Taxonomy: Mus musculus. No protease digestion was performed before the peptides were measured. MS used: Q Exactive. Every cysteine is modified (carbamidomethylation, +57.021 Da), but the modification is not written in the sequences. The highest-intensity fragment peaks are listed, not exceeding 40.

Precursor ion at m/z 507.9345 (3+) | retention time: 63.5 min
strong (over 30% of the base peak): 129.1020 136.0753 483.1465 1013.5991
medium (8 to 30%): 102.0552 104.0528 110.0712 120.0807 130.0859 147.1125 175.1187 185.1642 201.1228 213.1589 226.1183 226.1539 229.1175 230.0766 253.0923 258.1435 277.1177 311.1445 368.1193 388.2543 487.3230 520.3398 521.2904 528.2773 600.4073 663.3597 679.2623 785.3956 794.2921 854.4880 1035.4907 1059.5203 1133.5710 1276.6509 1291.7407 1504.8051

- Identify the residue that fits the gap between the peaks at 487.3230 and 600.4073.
  That is a gap of 113.0843, so it matches leucine or isoleucine (L/I) (residue mass 113.0841).

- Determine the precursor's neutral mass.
  Neutral mass: 1520.782 Da; formula: (m/z − 1.00728) × 3.

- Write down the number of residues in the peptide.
  13 residues long.

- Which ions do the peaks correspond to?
  147.11 -> y1 +K, 388.25 -> y3 +LQ, 487.32 -> y4 +V, 600.41 -> y5 +I, 1291.74 -> y11, 368.12 -> b3 +DDH, 483.15 -> b4 +D, 679.26 -> b6 +PV, 794.29 -> b7 +D, 129.10 -> y1-H2O, 130.09 -> y1-NH3, 258.14 -> y2-NH3, 110.07 -> H immonium

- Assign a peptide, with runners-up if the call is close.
  DDHDPVDKIVLQK (confidence 0.99)

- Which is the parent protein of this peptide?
  Heterogeneous nuclear ribonucleoproteins A2/B1 (Hnrnpa2b1, O88569), residues 161 to 173.

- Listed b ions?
  b3, b4, b6 and b7.

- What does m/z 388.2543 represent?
  m/z 388.2543: y3, the last 3 residues (LQK), charge 1+.